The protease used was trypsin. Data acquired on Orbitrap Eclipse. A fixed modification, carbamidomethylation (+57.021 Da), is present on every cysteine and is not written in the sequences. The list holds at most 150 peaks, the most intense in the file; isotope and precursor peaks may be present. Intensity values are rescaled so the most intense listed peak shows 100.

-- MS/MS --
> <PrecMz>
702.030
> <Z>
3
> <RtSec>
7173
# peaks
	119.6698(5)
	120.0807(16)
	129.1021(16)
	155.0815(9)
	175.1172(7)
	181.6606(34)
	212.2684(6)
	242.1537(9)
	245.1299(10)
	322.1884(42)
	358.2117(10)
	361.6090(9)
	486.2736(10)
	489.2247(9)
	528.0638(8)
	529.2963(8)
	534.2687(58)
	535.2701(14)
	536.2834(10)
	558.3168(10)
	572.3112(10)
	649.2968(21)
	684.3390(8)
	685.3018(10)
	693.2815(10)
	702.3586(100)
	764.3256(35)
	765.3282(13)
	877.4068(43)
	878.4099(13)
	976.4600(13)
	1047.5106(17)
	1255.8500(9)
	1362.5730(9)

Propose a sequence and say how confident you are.
GVSTNIPFLQAVLDDPDFR (secure)

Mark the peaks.
120.0807 → F immonium
129.1021 → a2+
175.1172 → y1+
245.1299 → int PF
322.1884 → y2+
358.2117 → int IPF
486.2736 → int PFLQ
534.2687 → y4+
535.2701 → y4+ iso1
572.3112 → b6+
649.2968 → y5+
764.3256 → y6+
765.3282 → y6+ iso1
877.4068 → y7+
878.4099 → y7+ iso1
976.4600 → y8+
1047.5106 → y9+

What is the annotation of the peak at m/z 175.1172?
m/z 175.1172: y1+, the last residue (R), charge 1+.

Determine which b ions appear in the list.
b6.